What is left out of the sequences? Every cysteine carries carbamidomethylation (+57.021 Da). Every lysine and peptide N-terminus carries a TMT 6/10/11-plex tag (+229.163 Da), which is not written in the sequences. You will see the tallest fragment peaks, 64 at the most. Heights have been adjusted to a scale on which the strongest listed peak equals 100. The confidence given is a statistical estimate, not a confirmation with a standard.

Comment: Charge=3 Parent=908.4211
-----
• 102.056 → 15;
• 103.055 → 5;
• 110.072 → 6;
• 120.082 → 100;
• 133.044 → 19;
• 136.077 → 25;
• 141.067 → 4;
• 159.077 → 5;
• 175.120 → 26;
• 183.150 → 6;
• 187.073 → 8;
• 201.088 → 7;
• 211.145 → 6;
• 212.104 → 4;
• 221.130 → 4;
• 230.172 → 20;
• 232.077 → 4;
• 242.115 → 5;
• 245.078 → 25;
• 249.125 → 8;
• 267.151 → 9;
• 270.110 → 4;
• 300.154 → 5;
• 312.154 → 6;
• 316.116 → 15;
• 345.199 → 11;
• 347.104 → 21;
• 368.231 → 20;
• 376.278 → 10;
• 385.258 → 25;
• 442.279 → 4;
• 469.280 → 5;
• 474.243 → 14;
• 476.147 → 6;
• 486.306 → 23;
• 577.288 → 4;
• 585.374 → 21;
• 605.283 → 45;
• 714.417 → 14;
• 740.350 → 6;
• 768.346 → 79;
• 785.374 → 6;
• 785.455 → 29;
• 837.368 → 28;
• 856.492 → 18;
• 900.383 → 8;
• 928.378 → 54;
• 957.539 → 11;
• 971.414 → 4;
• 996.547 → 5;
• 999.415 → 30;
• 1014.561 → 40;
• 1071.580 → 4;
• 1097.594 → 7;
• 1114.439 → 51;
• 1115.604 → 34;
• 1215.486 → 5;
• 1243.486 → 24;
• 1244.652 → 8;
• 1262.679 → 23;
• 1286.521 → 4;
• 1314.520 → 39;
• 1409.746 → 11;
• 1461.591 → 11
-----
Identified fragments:
mz,ion
175.12,y1 +R
385.26,y3 +PI
486.31,y4 +T
585.37,y5 +V
714.42,y6 +E
785.46,y7 +A
856.49,y8 +A
957.54,y9 +T
1014.56,y10 +G
1115.60,y11 +T
1262.68,y12 +F
1409.75,y13 +F
345.20,b1 +D
474.24,b2 +E
605.28,b3 +M
768.35,b4 +Y
928.38,b5 +C
999.42,b6 +A
1114.44,b7 +D
1243.49,b8 +E
1314.52,b9 +A
1461.59,b10 +F
368.23,y3-NH3
469.28,y4-NH3
996.55,y10-H2O
1097.59,y11-H2O
577.29,a3
740.35,a4
900.38,a5
971.41,a6
1215.49,a8
1286.52,a9
141.07,int. TG-H2O
159.08,int. TG
183.15,int. PI-CO
187.07,int. AD
201.09,int. EA
211.15,int. PI
221.13,int. FT-CO
232.08,int. CA
245.08,int. DE
249.13,int. FT
316.12,int. ADE
347.10,int. CAD
476.15,int. CADE
102.06,E immonium
120.08,F immonium
133.04,C(cam) immonium
136.08,Y immonium
230.17,whole tag
Peptide call: DEMYCADEAFFTGTAAEVTPIR
Match probability: 99%
PTMs: only the fixed ones
Formula: C116[13C]4H180N27[15N]O40S2
Calculated monoisotopic mass: 2722.2458 Da
Precursor error: -1.6 ppm
Share of listed intensity explained: 91%
Bonds covered: 20 of 21
Protein: Branched-chain-amino-acid aminotransferase (ilvE, Q0KE61)
Taxon: Cupriavidus necator
Precursor neutral mass: 2722.241 Da

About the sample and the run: Origin (species): Cupriavidus necator H16. Conditions of this sample: strain: H16; material: cells. The proteins had been digested by trypsin. Acquisition was done on Q Exactive. Processing: isotope clusters collapsed and converted to charge 1; other peaks left as measured.